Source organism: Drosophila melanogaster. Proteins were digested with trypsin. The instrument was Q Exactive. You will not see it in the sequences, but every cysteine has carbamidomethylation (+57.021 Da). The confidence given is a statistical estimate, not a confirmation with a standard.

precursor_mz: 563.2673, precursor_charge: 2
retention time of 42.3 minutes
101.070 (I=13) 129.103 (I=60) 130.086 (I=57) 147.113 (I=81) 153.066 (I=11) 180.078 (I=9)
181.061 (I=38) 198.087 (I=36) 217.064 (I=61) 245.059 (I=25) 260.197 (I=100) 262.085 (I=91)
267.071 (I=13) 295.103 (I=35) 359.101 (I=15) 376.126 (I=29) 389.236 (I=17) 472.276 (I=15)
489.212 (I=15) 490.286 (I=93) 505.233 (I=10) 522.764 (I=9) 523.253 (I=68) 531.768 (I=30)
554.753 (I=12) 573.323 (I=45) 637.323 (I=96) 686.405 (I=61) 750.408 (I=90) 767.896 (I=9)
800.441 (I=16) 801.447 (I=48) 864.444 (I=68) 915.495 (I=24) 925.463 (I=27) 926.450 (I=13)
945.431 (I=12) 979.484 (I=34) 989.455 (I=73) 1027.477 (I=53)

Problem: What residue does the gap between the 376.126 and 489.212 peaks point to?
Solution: Delta = 113.086; match: leucine or isoleucine (L/I) (residue mass 113.084).

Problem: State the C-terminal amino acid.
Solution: That is lysine (K).

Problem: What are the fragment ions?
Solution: y1-H2O = 129.103 | y1-NH3 = 130.086 | y1 = 147.113 | b2-CH4SO = 198.087 | b2-NH3 = 245.059 | y2 = 260.197 | b2 = 262.085 | b3-NH3 = 359.101 | b3 = 376.126 | y3 = 389.236 | y4-H2O = 472.276 | b4 = 489.212 | y4 = 490.286 | p-NH3++ = 554.753 | y5-CH4SO = 573.323 | y5 = 637.323 | y6-CH4SO = 686.405 | y6 = 750.408 | y7 = 864.444

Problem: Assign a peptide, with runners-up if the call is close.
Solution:
- M(ox)NNLM(ox)TELK	99%

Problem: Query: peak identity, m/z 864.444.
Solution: The identity of the m/z 864.444 peak is y7: the last 7 residues (NLMTELK), charge 1+.

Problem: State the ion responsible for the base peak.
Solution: m/z 260.197 corresponds to y2, i.e. the last 2 residues (LK), charge 1+.

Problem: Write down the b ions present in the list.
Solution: b2, b3 and b4.

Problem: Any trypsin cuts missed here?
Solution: No site was missed.